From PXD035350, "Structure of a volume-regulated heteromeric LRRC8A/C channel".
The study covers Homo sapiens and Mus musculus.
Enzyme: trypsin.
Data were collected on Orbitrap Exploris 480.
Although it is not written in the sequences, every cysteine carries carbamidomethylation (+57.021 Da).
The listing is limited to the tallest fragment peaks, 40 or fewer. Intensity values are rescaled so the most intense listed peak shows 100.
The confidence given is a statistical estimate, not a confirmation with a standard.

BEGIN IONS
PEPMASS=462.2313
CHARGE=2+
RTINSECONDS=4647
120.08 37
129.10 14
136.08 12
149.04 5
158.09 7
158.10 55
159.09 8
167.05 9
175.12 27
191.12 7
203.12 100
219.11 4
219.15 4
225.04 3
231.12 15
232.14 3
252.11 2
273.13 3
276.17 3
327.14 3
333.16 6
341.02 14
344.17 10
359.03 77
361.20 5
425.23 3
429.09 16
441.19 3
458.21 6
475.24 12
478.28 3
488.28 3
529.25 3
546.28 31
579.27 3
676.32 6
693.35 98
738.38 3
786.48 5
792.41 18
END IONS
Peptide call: MVFANWR
Match probability: 99%
PTMs: none | Elemental formula: C43H62N12O9S | Precursor mass error: -0.3 ppm | Backbone bonds with an ion: 6 of 6 | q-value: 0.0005 | Neutral mass: 922.448 Da | Residues whose order the peaks leave open: none
Matched peaks: 203.12 a2 | 693.35 y5 | 120.08 immonium F | 546.28 y4 | 175.12 y1 | 792.41 y6 | 231.12 b2 | 475.24 y3 | 344.17 y2-17 | 159.09 immonium W | 158.09 y1-17 | 191.12 FA-28 internal | 333.16 FAN internal | 676.32 y5-17 | 458.21 y3-17 | 361.20 y2 | 219.11 FA internal | 529.25 y4-17